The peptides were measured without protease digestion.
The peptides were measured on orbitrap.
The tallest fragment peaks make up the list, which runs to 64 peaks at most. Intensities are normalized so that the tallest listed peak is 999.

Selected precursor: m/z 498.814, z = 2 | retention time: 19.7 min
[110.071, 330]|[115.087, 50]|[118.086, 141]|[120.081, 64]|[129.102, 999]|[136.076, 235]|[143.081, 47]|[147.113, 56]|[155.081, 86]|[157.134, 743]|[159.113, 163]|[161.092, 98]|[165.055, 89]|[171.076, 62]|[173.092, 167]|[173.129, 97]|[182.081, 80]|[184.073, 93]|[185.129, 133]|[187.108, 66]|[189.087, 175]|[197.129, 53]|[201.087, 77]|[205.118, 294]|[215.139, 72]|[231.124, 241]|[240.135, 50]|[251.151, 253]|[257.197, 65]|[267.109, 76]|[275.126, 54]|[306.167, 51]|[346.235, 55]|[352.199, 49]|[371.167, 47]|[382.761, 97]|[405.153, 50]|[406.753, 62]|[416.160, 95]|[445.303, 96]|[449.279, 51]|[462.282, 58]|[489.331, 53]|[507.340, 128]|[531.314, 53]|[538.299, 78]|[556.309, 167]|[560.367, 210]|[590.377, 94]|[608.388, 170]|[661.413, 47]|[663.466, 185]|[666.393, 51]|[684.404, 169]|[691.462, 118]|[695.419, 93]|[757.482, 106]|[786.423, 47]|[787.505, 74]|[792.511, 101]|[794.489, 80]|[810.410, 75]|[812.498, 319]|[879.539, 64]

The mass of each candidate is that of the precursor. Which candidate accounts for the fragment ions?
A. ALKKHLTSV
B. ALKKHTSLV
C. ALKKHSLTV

Selected: A, ALKKHLTSV.

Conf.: almost certain, 99%
Assignments:
imm(H): 110.07
y1: 118.09
a2: 157.13
b2: 185.13
y2-18: 187.11
y2: 205.12
y3: 306.17
b6^2+: 346.24
internal HLT: 352.20
y7^2+: 406.75
internal LKKH: 507.34
y5-18: 538.30
y5: 556.31
b5-18: 560.37
a6: 663.47
y6-18: 666.39
y6: 684.40
b6: 691.46
b7: 792.51
y7-18: 794.49
y7: 812.50
b8: 879.54